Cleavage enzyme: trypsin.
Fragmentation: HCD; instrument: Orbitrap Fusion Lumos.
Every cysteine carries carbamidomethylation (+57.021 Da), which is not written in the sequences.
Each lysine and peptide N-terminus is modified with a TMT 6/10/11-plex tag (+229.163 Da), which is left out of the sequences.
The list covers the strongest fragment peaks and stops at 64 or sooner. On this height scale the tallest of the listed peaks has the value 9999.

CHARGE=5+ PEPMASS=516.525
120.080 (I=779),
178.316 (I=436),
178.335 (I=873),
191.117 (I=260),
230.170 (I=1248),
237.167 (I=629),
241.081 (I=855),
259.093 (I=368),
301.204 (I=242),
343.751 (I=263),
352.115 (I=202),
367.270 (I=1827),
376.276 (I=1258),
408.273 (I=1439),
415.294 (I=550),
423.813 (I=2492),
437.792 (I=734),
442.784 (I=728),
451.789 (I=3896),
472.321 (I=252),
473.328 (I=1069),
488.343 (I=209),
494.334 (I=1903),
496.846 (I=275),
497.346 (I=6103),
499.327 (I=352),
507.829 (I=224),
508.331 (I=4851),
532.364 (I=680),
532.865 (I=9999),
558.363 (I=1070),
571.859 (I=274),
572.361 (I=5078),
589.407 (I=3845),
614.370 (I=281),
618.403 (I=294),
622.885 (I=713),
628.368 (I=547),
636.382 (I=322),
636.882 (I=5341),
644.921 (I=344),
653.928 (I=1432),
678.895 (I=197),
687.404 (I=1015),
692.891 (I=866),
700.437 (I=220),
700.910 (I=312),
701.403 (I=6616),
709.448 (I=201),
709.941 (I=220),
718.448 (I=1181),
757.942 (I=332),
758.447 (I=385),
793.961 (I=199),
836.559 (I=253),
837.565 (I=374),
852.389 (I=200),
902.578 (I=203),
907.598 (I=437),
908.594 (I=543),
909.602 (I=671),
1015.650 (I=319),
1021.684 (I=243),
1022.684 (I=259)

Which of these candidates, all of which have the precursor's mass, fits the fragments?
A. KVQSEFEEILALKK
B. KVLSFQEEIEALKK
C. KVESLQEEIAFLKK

C. b and y ions that find a matching peak: 4 for A, 6 for B and 18 for C.

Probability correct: 99%
Fragment ions:
* 376.276 = y1
* 367.270 = y2^2+
* 423.813 = y3^2+
* 497.346 = y4^2+
* 532.865 = y5^2+
* 589.407 = y6^2+
* 653.928 = y7^2+
* 718.448 = y8^2+
* 343.751 = b2^2+
* 408.273 = b3^2+
* 902.578 = b4
* 451.789 = b4^2+
* 1015.650 = b5
* 508.331 = b5^2+
* 572.361 = b6^2+
* 636.882 = b7^2+
* 701.403 = b8^2+
* 757.942 = b9^2+
* 415.294 = y3-NH3^2+
* 644.921 = y7-H2O^2+
* 709.448 = y8-H2O^2+
* 709.941 = y8-NH3^2+
* 442.784 = b4-H2O^2+
* 499.327 = b5-H2O^2+
* 628.368 = b7-NH3^2+
* 692.891 = b8-NH3^2+
* 241.081 = int(EE-H2O)
* 259.093 = int(EE)
* 120.080 = imm(F)
* 230.170 = intact tag
* 758.447 = b9^2+ isotope